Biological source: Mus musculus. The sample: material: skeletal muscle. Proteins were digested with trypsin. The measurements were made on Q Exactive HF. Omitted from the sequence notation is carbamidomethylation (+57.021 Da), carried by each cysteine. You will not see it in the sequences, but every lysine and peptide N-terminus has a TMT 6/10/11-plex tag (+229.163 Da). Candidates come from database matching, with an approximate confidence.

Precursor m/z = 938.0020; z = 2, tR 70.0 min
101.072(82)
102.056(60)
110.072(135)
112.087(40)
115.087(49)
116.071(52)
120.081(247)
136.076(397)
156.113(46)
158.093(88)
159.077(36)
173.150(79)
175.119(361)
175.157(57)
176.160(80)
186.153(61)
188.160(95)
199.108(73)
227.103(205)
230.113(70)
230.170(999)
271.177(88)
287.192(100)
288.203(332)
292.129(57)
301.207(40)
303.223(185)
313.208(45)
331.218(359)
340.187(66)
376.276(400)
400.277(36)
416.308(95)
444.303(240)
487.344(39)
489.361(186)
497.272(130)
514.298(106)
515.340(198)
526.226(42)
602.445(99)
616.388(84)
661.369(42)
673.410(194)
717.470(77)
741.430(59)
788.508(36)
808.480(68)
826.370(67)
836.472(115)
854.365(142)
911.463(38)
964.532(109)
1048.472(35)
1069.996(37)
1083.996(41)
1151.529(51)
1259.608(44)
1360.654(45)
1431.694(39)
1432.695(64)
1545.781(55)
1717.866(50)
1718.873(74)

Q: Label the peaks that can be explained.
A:
* 175.119 = y1
* 288.203 = y2
* 514.298 = y4
* 661.369 = y5
* 911.463 = y7
* 1259.608 = y10
* 1360.654 = y11
* 1431.694 = y12
* 331.218 = b1
* 444.303 = b2
* 515.340 = b3
* 616.388 = b4
* 673.410 = b5
* 836.472 = b6
* 964.532 = b7
* 158.093 = y1-NH3
* 271.177 = y2-NH3
* 497.272 = y4-NH3
* 303.223 = a1
* 416.308 = a2
* 487.344 = a3
* 808.480 = a6
* 159.077 = int TG
* 199.108 = int PE-CO
* 227.103 = int PE
* 230.113 = int ATG
* 292.129 = int YQ
* 340.187 = int PEL
* 101.072 = imm. Q
* 102.056 = imm. E
* 112.087 = imm. R-NH3
* 120.081 = imm. F
* 136.076 = imm. Y
* 230.170 = whole tag
* 1432.695 = y12 13C

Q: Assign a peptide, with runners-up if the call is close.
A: TLATGYQYSFPELR (prob. 0.99)

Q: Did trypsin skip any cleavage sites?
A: None present.

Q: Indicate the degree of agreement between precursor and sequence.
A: That is an error of +6.3 ppm, since the calculated m/z is 937.9961.

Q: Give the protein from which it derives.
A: Epimerase family protein SDR39U1 (Sdr39u1, Q5M8N4), residues 272 to 285.

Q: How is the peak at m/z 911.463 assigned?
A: m/z: 911.463 | Ion: y7 | Description: the last 7 residues (YSFPELR), charge 1+